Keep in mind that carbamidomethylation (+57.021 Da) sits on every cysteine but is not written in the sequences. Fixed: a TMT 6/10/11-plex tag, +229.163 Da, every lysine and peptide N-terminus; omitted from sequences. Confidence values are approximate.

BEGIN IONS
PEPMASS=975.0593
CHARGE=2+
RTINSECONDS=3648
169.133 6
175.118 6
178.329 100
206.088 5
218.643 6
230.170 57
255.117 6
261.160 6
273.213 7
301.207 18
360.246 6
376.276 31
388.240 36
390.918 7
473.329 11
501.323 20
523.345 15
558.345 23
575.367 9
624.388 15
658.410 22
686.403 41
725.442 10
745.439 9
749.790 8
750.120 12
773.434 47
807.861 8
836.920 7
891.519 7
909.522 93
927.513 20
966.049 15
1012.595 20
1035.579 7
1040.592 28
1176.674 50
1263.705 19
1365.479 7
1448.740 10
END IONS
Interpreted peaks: 230.170 [cleaved tag]; 273.213 [a1]; 301.207 [b1]; 360.246 [a2]; 376.276 [y1]; 388.240 [b2]; 473.329 [a3]; 501.323 [b3]; 523.345 [y2]; 558.345 [b4]; 624.388 [y3]; 658.410 [a5]; 686.403 [b5]; 725.442 [y4]; 745.439 [a6]; 773.434 [b6]; 891.519 [y6-H2O]; 909.522 [y6]; 927.513 [b8]; 966.049 [precursor-H2O^2]; 1012.595 [a9]; 1040.592 [b9]; 1176.674 [y9]; 1263.705 [y10]
Likeliest peptide: ASIGQSPGLPSTTFK [secure, 99%]
PTMs: only the fixed ones
Monoisotopic mass: 1948.1035 Da
Error: +0.3 ppm
Matched intensity: 75%
Bond coverage: 12 of 14
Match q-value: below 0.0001
Observed mass: 1948.104 Da
Order taken from the database: P7-G8, P10-S11

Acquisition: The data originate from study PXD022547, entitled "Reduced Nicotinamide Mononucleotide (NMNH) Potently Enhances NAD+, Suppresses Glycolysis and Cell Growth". Organism(s): Homo sapiens. Digestion of the proteins employed trypsin. The peptide ions were fragmented by HCD; the mass spectrometer was Orbitrap Fusion Lumos.